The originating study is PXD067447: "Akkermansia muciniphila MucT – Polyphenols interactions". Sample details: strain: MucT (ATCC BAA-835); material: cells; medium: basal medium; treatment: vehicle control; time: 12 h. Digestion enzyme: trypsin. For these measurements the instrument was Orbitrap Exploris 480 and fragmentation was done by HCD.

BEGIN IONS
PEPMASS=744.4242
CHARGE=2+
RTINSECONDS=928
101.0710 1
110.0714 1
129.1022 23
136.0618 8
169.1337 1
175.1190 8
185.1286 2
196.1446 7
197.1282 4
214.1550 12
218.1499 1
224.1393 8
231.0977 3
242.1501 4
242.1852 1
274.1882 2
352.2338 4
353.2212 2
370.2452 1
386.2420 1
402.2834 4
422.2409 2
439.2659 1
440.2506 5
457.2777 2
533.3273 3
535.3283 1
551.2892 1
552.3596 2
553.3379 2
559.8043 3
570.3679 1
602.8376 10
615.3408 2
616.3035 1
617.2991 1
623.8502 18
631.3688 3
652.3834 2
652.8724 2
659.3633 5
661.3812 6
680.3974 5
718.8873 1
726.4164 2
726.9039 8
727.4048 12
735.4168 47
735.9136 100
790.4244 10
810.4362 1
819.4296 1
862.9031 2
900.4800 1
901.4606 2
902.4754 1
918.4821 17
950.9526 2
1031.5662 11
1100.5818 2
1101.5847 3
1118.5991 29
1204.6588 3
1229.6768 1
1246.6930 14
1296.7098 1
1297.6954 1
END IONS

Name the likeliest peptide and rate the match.
1. QLKSLQEQMKVR, 99%

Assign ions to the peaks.
y1 = 175.1190, y2 = 274.1882, y3 = 402.2834, y4 = 533.3273, y5 = 661.3812, y6 = 790.4244, y7 = 918.4821, y8 = 1031.5662, y9 = 1118.5991, y9^2 = 559.8043, y10 = 1246.6930, y10^2 = 623.8502, y11^2 = 680.3974, b2 = 242.1501, b3 = 370.2452, b4 = 457.2777, y7-H2O = 900.4800, y7-NH3 = 901.4606, y9-H2O = 1100.5818, y9-NH3^2 = 551.2892, y10-NH3 = 1229.6768, y10-NH3^2 = 615.3408, b2-H2O = 224.1393, b3-H2O = 352.2338, b3-NH3 = 353.2212, b4-H2O = 439.2659, b4-NH3 = 440.2506, b5-NH3 = 553.3379, b7-NH3 = 810.4362, b11-NH3 = 1296.7098, a1 = 101.0710, a2 = 214.1550, precursor-H2O^2 = 735.4168, precursor-NH3^2 = 735.9136, internal LK = 242.1852